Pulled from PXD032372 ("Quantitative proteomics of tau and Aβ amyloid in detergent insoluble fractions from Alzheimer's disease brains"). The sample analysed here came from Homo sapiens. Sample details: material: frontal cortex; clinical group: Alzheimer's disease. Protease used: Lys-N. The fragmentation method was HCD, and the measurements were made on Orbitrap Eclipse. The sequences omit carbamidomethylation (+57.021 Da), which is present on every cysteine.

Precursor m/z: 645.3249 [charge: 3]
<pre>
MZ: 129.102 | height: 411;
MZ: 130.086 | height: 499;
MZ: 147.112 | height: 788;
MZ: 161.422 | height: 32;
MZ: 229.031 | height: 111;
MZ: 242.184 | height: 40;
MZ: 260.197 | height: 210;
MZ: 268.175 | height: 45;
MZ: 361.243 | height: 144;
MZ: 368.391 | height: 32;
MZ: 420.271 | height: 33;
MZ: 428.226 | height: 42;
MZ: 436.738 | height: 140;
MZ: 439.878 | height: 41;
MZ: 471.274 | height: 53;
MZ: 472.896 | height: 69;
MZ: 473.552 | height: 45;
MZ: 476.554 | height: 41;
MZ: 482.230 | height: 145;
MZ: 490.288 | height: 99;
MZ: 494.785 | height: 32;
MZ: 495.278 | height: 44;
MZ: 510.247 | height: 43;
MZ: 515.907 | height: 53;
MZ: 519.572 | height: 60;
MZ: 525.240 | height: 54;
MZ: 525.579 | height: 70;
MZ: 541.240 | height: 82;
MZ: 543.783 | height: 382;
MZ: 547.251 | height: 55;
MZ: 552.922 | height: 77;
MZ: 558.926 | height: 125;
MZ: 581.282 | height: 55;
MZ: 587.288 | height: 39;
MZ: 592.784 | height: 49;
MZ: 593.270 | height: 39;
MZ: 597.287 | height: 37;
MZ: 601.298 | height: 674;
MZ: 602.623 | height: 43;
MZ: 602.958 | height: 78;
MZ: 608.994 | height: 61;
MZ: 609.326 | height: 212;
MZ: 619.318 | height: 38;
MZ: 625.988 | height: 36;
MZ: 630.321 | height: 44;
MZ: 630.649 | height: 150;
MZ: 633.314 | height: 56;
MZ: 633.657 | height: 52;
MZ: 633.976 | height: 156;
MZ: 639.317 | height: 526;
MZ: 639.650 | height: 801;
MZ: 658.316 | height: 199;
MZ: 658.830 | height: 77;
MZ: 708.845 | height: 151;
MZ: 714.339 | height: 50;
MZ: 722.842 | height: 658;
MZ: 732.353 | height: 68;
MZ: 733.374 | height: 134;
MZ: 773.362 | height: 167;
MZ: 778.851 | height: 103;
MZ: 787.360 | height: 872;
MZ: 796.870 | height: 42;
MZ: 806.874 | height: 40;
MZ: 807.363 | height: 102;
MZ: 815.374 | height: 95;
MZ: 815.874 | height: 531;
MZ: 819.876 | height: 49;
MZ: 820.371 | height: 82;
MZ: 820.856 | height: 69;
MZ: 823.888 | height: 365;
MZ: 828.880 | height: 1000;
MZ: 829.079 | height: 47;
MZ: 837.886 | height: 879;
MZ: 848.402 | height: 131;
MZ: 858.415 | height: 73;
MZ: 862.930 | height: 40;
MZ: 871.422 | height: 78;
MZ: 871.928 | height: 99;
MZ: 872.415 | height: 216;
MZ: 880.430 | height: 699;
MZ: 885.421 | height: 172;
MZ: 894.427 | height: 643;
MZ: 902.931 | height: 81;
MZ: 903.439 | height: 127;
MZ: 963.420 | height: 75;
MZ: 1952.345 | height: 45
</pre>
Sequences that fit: {"KRGETSGRVDDNEETIK": 0.99}
Mods: none
Molecular formula: C77H132N26O32
Calculated mass: 1932.9501 Da
Backbone bonds with an ion: 12 of 16
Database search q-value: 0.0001
Organism: Homo sapiens
Observed mass: 1932.953 Da
Residues the ladder does not order: R2-G3, T5-R8
Explained peaks: 147.112 y(1), 260.197 y(2), 361.243 y(3), 490.288 y(4), 733.374 y(6), 848.402 y(7), 963.420 y(8), 732.353 y(13)(2+), 796.870 y(14)(2+), 903.439 y(16)(2+), 602.623 y(16)(3+), 471.274 b(4), 436.738 b(8)(2+), 543.783 b(10)(2+), 601.298 b(11)(2+), 658.316 b(12)(2+), 722.842 b(13)(2+), 787.360 b(14)(2+), 837.886 b(15)(2+), 894.427 b(16)(2+), 129.102 y(1)-H2O, 130.086 y(1)-NH3, 242.184 y(2)-H2O, 268.175 b(2)-NH3, 428.226 b(8)-NH3(2+), 592.784 b(11)-NH3(2+), 778.851 b(14)-NH3(2+), 828.880 b(15)-H2O(2+), 885.421 b(16)-H2O(2+), 639.317 parent-H2O(3+), 639.650 parent-NH3(3+), 602.958 y(16)(3+) iso1